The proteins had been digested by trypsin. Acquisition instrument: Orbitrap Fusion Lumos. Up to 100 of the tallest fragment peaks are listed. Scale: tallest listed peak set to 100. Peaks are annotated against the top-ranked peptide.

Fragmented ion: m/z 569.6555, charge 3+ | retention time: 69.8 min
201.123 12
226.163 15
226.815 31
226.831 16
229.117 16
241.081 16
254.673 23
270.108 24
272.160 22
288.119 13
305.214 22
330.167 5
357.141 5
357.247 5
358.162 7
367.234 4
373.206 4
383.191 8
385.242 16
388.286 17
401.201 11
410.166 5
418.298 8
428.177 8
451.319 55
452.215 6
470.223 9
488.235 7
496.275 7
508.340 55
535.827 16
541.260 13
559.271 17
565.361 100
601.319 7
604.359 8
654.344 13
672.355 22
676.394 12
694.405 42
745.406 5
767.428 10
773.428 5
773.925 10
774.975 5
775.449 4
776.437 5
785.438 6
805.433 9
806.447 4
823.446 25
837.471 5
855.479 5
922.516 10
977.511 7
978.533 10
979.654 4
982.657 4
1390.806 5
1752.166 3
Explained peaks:
* 451.319 = y1
* 226.163 = y1^2+
* 508.340 = y2
* 254.673 = y2^2+
* 565.361 = y3
* 694.405 = y4
* 823.446 = y5
* 922.516 = y6
* 288.119 = b3
* 401.201 = b4
* 488.235 = b5
* 559.271 = b6
* 672.355 = b7
* 785.438 = b8
* 676.394 = y4-H2O
* 805.433 = y5-H2O
* 270.108 = b3-H2O
* 383.191 = b4-H2O
* 470.223 = b5-H2O
* 541.260 = b6-H2O
* 654.344 = b7-H2O
* 767.428 = b8-H2O
* 373.206 = a4
* 201.123 = IS internal
* 229.117 = VE internal
* 272.160 = ISA internal
* 330.167 = SEI internal
* 358.162 = VEE internal
* 385.242 = ISAL internal
* 305.214 = whole tag
Shortlist:
  ASEISALIVEEGGK[TMTpro], probability 99%
Calculated monoisotopic mass: 1705.9423 Da; Intensity explained: 72%; Backbone bonds with an ion: 11 of 13; Neutral mass: 1705.945 Da